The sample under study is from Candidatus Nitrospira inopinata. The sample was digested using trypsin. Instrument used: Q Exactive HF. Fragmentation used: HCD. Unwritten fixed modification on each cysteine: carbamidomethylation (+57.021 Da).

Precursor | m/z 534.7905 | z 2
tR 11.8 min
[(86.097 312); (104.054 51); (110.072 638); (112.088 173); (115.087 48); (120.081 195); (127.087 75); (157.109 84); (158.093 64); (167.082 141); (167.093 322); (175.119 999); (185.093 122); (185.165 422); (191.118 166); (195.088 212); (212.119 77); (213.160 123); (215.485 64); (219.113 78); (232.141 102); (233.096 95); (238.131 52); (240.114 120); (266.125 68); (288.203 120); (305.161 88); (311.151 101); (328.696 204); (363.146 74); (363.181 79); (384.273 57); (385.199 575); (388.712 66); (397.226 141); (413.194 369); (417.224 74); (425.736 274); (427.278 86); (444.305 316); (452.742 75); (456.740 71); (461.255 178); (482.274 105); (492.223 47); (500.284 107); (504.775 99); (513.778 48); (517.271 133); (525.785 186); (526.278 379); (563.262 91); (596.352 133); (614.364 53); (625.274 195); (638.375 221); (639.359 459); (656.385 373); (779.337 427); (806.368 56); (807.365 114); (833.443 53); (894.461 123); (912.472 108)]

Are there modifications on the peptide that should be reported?
No.

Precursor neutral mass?
1067.566 Da, i.e. (m/z − 1.00728) × 2.

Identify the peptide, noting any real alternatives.
FAGHPDLRR [0.99]

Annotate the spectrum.
175.12 = y1, 444.31 = y3, 656.39 = y5, 328.70 = y5²⁺, 397.23 = y6²⁺, 425.74 = y7²⁺, 461.26 = y8²⁺, 219.11 = b2, 413.19 = b4, 625.27 = b6, 894.46 = b8, 157.11 = y1-H2O, 158.09 = y1-NH3, 427.28 = y3-NH3, 638.38 = y5-H2O, 639.36 = y5-NH3, 388.71 = y6-NH3²⁺, 833.44 = y7-NH3, 417.22 = y7-NH3²⁺, 452.74 = y8-NH3²⁺, 191.12 = a2, 385.20 = a4, 525.79 = precursor-H2O²⁺, 526.28 = precursor-NH3²⁺, 167.09 = int GH-CO, 195.09 = int GH, 266.13 = int AGH, 363.18 = int AGHP, 482.27 = int PDLR, 86.10 = imm. L/I, 110.07 = imm. H, 112.09 = imm. R-NH3, 120.08 = imm. F

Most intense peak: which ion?
That's y1 at m/z 175.119, in other words the last residue (R), charge 1+.

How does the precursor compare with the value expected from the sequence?
Calculated m/z: 534.7885; error: +3.7 ppm.

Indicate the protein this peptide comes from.
NADH-quinone oxidoreductase subunit C/D 2 (nuoC, A0A0S4KSU9), residues 143 to 151.

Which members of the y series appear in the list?
y1, y3, y5, y6, y7 and y8.